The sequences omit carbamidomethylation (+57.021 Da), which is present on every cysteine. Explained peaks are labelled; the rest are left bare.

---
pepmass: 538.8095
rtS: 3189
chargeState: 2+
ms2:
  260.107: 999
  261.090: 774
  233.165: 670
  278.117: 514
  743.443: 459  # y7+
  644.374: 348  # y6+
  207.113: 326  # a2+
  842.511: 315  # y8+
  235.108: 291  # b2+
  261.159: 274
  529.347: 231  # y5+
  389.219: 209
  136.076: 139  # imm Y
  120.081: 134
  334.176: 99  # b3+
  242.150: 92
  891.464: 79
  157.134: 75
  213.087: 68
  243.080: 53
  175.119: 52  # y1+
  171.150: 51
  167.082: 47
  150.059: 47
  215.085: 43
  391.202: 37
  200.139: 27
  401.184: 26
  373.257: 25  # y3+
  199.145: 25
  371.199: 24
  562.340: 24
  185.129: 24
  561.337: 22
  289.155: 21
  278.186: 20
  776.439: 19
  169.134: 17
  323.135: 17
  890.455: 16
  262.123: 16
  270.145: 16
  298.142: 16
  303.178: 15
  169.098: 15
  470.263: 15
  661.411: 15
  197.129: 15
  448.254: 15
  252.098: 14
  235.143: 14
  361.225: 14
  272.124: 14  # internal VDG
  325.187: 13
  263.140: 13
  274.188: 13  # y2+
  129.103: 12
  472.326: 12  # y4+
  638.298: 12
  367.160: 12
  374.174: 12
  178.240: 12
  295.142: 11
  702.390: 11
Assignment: AYVVDGVVVR (prob. 99%)
Elemental formula: C49H81N13O14; Calculated monoisotopic mass: 1075.6026 Da; Share of listed intensity explained: 33%; Bonds covered: 8 of 9; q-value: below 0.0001; Precursor neutral mass: 1075.604 Da

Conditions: Sample organism: Moorella thermoacetica ATCC 39073. Digestion: trypsin. MS instrument: Orbitrap Fusion Lumos | fragmentation: HCD.